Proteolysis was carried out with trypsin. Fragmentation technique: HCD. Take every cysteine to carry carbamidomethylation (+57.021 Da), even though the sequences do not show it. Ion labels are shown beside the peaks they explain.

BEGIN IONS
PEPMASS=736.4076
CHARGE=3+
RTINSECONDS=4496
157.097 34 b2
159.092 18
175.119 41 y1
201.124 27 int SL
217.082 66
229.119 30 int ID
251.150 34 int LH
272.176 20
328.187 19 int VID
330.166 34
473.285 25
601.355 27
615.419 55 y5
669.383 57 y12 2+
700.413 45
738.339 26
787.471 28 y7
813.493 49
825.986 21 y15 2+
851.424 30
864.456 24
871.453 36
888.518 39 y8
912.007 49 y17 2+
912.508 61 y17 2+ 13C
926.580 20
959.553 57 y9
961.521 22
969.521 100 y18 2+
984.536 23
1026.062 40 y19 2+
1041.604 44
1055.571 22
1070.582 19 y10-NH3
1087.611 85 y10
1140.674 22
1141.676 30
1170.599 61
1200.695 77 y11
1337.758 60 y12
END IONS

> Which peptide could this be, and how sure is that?
1. GVIDGDSLLHLQATGDLLTLR - 99%
Apparently also in the isolation window: SEIVDILVQGLQR [z=2] - b2 217.082, b3 330.166, y4 473.285, y6 700.413, y7 813.493, y8 926.580, y9 1041.604, y10 1140.674